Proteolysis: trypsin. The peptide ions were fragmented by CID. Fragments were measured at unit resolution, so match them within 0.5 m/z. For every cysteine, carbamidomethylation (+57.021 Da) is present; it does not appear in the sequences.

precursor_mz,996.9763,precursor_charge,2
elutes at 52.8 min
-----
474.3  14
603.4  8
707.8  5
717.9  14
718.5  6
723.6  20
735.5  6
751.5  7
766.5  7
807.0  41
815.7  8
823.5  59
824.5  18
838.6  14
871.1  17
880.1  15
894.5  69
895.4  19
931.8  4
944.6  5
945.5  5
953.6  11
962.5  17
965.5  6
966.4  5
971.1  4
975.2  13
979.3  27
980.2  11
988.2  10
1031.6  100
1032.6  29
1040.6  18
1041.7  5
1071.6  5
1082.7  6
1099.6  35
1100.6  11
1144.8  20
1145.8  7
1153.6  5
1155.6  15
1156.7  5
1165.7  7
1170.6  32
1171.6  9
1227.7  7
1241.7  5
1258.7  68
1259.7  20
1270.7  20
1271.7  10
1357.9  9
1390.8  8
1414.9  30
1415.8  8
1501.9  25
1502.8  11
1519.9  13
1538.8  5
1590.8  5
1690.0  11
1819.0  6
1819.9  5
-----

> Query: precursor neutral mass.
The m/z less the proton mass (1.00728), all multiplied by 2, is 1991.938 Da.

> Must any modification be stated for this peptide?
Negative.

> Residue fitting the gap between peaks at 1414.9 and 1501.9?
Gap 87.0: serine (S), residue mass 87.0.

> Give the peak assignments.
603.4 = y5 | 766.5 = y6 | 823.5 = y7 | 894.5 = y8 | 1031.6 = y9 | 1144.8 = y10 | 1258.7 = y11 | 1357.9 = y12 | 1414.9 = y13 | 1501.9 = y14 | 815.7 = y15(2+) | 880.1 = y16(2+) | 735.5 = b7 | 962.5 = b9 | 1099.6 = b10 | 1170.6 = b11 | 1227.7 = b12 | 1390.8 = b13 | 1519.9 = b14 | 1590.8 = b15 | 1690.0 = b16 | 1819.0 = b17 | 1241.7 = y11-NH3 | 871.1 = y16-H2O(2+) | 718.5 = b7-NH3 | 944.6 = b9-H2O | 1082.7 = b10-NH3 | 1153.6 = b11-NH3 | 1071.6 = a10 | 474.3 = y4 or b4-H2O | 988.2 = p-H2O(2+) | 824.5 = y7 isotope | 895.4 = y8 isotope | 1032.6 = y9 isotope | 1100.6 = b10 isotope | 1145.8 = y10 isotope | 1171.6 = b11 isotope | 1259.7 = y11 isotope | 1415.8 = y13 isotope | 1502.8 = y14 isotope | 1819.9 = b17 isotope

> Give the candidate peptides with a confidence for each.
AYEQSGVNIHAGYEAVER
Certainty: firm
Alternative assignments: -

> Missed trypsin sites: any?
No, none.

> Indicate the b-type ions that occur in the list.
b7, b9, b10, b11, b12, b13, b14, b15, b16 and b17.

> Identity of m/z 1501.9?
m/z 1501.9 is assigned as y14, that is, the last 14 residues (SGVNIHAGYEAVER), charge 1+.

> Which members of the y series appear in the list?
y5, y6, y7, y8, y9, y10, y11, y12, y13, y14, y15 and y16.